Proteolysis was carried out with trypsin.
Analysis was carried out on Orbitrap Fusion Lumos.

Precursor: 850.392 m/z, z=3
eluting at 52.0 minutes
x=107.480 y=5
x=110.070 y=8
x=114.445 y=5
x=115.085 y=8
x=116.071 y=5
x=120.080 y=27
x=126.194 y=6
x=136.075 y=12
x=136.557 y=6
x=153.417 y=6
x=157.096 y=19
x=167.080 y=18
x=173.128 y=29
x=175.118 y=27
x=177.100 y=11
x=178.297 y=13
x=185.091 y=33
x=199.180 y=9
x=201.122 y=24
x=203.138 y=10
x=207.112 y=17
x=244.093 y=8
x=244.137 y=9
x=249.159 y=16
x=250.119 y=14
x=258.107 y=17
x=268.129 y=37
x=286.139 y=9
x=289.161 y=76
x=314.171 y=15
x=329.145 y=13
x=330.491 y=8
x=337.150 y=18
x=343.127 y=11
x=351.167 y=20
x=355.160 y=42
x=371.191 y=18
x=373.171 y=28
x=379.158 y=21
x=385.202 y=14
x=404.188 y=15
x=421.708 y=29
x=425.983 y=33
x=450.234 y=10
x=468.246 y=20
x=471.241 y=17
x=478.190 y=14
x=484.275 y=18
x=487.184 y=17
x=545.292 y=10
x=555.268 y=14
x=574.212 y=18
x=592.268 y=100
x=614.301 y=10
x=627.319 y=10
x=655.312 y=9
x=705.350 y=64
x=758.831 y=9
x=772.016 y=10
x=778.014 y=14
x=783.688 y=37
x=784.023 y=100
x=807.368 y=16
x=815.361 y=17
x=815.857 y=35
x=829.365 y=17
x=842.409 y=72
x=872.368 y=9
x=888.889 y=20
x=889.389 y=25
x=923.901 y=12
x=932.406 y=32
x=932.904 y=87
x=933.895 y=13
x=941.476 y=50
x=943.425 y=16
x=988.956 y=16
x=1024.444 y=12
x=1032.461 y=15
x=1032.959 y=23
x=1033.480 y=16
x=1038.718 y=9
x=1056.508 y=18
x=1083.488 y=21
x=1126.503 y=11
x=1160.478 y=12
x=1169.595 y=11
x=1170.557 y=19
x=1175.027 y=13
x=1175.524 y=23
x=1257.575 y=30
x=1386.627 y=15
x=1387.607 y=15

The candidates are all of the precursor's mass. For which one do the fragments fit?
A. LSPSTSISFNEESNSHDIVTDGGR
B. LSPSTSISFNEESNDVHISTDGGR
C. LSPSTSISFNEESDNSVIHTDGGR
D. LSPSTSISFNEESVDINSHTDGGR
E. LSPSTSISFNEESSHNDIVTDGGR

Choose B, LSPSTSISFNEESNDVHISTDGGR. The b and y ions that match come to 16 for A, 20 for B, 17 for C, 15 for D and 15 for E.

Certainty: confident, 99%
Identified fragments: 110.07 imm(H), 120.08 imm(F), 157.10 SP-CO internal, 167.08 SP-H2O internal, 173.13 a2, 175.12 y1, 185.09 SP internal, 201.12 b2, 244.09 NE internal, 268.13 PST-H2O internal, 286.14 PST internal, 289.16 y3, 329.15 NDV internal, 373.17 SPST internal, 404.19 y4, 421.71 y8++, 468.25 b5-H2O, 471.24 y9++, 478.19 SFNE internal, 592.27 y6, 705.35 y7, 783.69 y22+++, 784.02 y22+++ isotope, 815.36 y15++, 842.41 y8, 888.89 y16++, 889.39 y16++ isotope, 923.90 y17-NH3++, 932.41 y17++, 941.48 y9, 988.96 y18++, 1032.46 y19++, 1032.96 y19++ isotope, 1056.51 y10, 1126.50 y21++, 1175.03 y22++, 1175.52 y22++ isotope, 1257.58 y12, 1386.63 y13